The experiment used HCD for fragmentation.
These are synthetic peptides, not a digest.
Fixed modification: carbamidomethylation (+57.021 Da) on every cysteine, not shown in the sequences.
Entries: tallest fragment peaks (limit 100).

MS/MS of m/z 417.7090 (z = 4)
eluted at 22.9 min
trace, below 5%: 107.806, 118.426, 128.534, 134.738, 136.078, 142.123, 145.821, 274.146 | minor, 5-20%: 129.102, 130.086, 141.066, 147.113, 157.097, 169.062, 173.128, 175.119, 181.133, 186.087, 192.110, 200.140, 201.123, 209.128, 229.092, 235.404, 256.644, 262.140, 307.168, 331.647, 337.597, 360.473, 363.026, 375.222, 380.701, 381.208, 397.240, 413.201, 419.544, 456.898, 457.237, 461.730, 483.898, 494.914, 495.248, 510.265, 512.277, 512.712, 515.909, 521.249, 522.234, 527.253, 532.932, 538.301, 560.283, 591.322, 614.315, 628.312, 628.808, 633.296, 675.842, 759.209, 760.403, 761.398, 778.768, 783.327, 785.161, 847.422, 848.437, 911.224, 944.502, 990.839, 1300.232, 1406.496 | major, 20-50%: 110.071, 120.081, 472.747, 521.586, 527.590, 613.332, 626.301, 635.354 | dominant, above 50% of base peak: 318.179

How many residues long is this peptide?
A total of 15 residues.

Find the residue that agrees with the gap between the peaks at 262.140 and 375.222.
Observed 113.082, residue mass 113.084, matched to leucine or isoleucine (L/I).

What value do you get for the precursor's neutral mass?
Neutral mass: 1666.807 Da; formula: (m/z − 1.00728) × 4.

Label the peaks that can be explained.
147.11 y_1+ +K, 262.14 y_2+ +D, 375.22 y_3+ +L, 512.28 y_4+ +H, 256.64 y_4++, 613.33 y_5+ +T, 307.17 y_5++, 760.40 y_6+ +F, 380.70 y_6++, 847.42 y_7+ +S, 944.50 y_8+ +P, 472.75 y_8++, 628.31 y_11++ +HSS, 456.90 y_12+++ +I, 494.91 y_13+++ +N, 532.93 y_14+++ +N, 186.09 b_2+ +AN, 129.10 y_1-H2O+, 130.09 y_1-NH3+, 495.25 y_4-NH3+, 675.84 y_12-H2O++, 169.06 b_2-NH3+, 413.20 p-H2O++++, 110.07 immonium H, 120.08 immonium F, 628.81 y_11++ M+1

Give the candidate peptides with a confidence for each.
ANNIHSSPSFTHLDK, 99%

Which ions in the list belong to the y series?
y1, y2, y3, y4, y5, y6, y7, y8, y11, y12, y13 and y14.

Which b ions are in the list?
b2.